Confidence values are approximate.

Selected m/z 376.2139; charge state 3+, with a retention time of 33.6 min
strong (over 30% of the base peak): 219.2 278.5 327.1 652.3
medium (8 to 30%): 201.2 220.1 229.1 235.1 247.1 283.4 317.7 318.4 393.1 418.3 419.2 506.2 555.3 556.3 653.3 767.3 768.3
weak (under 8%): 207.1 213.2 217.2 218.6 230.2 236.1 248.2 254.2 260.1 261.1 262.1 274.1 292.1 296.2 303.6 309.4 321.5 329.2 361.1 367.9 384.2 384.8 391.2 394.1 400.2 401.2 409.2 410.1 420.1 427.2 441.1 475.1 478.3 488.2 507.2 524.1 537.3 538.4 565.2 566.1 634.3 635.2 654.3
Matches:
  FVIDPHGTLK 99%
Mods: none
Elemental formula: C53H83N13O14
Precursor error: +1.4 ppm
Explained intensity: 54%
Bond coverage: 5 of 9
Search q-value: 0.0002
Observed mass: 1125.620 Da
Residues whose order the peaks leave open: F1-V2, G7-K10
Assignments:
ion	m/z
a2	219.2
b2-H2O	229.1
b2	247.1
y5 2+	278.5
y6-H2O 2+	317.7
y6 2+	327.1
y4-H2O	400.2
y4	418.3
b4	475.1
y5	555.3
y5 13C	556.3
y6	652.3
y7	767.3

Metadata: The specimen is from Bacillus subtilis subsp. subtilis NCIB 3610 = ATCC 6051 = DSM 10. Sample details: strain: NCIB 3610; material: pellicle biofilm cells; time: 32 h. The enzyme used for digestion was trypsin. Fragmentation mode: HCD. Fragment tolerance: 0.5 m/z.